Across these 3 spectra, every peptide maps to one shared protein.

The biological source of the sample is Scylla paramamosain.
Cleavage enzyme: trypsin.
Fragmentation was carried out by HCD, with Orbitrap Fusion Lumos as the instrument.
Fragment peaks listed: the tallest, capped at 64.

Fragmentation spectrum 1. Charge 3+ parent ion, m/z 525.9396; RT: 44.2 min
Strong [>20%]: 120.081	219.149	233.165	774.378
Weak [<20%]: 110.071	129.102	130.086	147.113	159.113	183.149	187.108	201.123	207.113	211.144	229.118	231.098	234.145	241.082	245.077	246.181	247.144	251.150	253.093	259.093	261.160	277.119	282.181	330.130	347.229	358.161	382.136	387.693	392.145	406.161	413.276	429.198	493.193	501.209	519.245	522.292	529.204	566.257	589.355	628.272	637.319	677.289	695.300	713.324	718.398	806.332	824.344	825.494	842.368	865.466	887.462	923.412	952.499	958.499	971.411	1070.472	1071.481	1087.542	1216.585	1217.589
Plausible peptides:
1. LFVEEAIHDEFVK (99%)
Ions assigned:
mz,ion
110.071,imm. H
120.081,imm. F
129.102,y1-H2O
130.086,y1-NH3
147.113,y1
201.123,int VE-CO
219.149,int FV-CO
229.118,int VE
231.098,int EE-CO
233.165,a2
241.082,int EE-H2O
245.077,int DE
246.181,y2
247.144,int FV
251.150,int IH
253.093,int HD
259.093,int EE
261.160,b2
277.119,int EF
330.130,int EEA
358.161,int VEE
382.136,int HDE
387.693,y6++
392.145,int DEF
429.198,int VEEA
522.292,y4
529.204,int HDEF
637.319,y5
774.378,y6
887.462,y7
958.499,y8
1087.542,y9
1216.585,y10
1217.589,y10 13C

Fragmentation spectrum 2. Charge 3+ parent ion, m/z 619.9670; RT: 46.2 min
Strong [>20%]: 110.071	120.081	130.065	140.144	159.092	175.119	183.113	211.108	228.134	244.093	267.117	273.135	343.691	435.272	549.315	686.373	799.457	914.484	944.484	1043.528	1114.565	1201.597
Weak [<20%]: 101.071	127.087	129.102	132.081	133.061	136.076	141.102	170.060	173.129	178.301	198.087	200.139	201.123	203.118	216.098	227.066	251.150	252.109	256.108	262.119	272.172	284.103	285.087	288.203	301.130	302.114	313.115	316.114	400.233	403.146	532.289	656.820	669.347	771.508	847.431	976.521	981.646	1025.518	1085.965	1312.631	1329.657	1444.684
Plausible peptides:
1. INWDQSAEDIHNFIR (99%)
Ions assigned:
mz,ion
101.071,imm. Q
110.071,imm. H
120.081,imm. F
159.092,imm. W
175.119,y1
198.087,int QS-H2O
200.139,a2
211.108,b2-NH3
216.098,int QS
228.134,b2
244.093,int DQ
251.150,int IH
252.109,int HN
262.119,int NF
273.135,int NW-CO
288.203,y2
301.130,int NW
302.114,int WD
316.114,int AED
343.691,y5++
400.233,y6++
403.146,int SAED
435.272,y3
532.289,y4-NH3
549.315,y4
656.820,y11-NH3++
669.347,y5-NH3
686.373,y5
799.457,y6
914.484,y7
1025.518,y8-H2O
1043.528,y8
1114.565,y9
1201.597,y10
1312.631,y11-NH3
1329.657,y11
1444.684,y12

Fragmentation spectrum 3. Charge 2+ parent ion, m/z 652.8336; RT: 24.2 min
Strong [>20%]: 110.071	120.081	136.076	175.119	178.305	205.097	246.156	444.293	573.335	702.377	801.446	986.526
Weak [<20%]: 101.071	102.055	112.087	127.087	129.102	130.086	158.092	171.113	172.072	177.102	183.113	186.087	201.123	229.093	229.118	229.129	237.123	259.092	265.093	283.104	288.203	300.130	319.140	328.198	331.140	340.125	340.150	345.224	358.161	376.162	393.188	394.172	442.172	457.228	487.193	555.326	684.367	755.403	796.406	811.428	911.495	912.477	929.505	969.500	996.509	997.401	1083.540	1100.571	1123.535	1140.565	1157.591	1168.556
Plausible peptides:
1. FGNGQVEEVVAR (99%)
Ions assigned:
mz,ion
101.071,imm. Q
102.055,imm. E
112.087,imm. R-NH3
120.081,imm. F
158.092,y1-NH3
171.113,int VA
172.072,int GN
175.119,y1
177.102,a2
186.087,int GQ
201.123,int VE-CO
205.097,b2
229.093,int GNG
229.118,int VE
229.129,y2-NH3
246.156,y2
259.092,int EE
300.130,int NGQ
319.140,b3
328.198,y3-NH3
340.150,int VEE-H2O
345.224,y3
358.161,int VEE
376.162,b4
444.293,y4
457.228,int VEEV
487.193,b5-NH3
555.326,y5-H2O
573.335,y5
684.367,y6-H2O
702.377,y6
801.446,y7
911.495,y8-H2O
912.477,y8-NH3
929.505,y8
969.500,y9-NH3
986.526,y9
1083.540,y10-NH3
1100.571,y10
1140.565,y11-NH3
1157.591,y11

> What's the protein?
formyltetrahydrofolate dehydrogenase (O3P69_018098, A0AAW0THQ8).

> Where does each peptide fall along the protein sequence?
INWDQSAEDIHNFIR (266-280), LFVEEAIHDEFVK (764-776), FGNGQVEEVVAR (866-877).

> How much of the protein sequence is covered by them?
40 of 953 residues covered (4%).